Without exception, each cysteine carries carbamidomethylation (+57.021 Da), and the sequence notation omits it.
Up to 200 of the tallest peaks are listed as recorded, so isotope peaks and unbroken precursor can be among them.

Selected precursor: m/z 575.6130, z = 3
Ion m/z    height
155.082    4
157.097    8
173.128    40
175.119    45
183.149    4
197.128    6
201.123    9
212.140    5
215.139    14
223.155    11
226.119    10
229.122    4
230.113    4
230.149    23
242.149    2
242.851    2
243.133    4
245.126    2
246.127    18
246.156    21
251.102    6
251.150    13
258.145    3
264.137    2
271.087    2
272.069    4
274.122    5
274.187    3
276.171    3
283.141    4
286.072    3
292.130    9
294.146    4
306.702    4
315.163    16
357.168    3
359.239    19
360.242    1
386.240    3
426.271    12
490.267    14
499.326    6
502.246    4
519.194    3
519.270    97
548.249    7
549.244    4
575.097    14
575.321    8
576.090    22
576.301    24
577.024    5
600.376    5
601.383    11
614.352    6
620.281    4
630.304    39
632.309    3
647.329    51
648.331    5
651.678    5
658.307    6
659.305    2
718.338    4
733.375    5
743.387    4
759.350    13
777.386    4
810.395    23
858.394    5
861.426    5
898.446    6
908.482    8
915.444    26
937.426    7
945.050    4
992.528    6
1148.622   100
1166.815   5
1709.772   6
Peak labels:
175.12: y1
246.16: y2
359.24: y3
519.27: y4
647.33: y5
810.40: y6
157.10: b2
258.15: b3
386.24: b4
499.33: b5
614.35: b6
743.39: b7
915.44: b9
502.25: y4-NH3
630.30: y5-NH3
230.15: a3
173.13: int. VT-CO
201.12: int. VT
246.13: int. CI-CO
274.12: int. CI
292.13: int. YQ
360.24: y3 M+1
648.33: y5 M+1
Leading candidate: GVTKLDEGDYQCIAR (confidence 99%)
PTMs: only the fixed ones
Molecular formula: C72H117N21O26S
Calculated monoisotopic mass: 1723.8199 Da
Error: -1.6 ppm
Share of listed intensity explained: 50%
Bonds covered: 12 of 14
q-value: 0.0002
Order not shown by the fragments: G1-V2, G8-D9

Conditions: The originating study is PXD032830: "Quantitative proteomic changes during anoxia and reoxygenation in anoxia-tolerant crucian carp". The study asks how the proteome of the anoxia-tolerant crucian carp responds to anoxia and reoxygenation. Brain, heart and liver from fish kept in normoxia, five days of anoxia, or five days of anoxia plus one day of reoxygenation (six fish per group) were analysed by label-free proteomics. Sample conditions: organism: Carassius carassius. The protease used was trypsin. Note that the instrument was Q Exactive.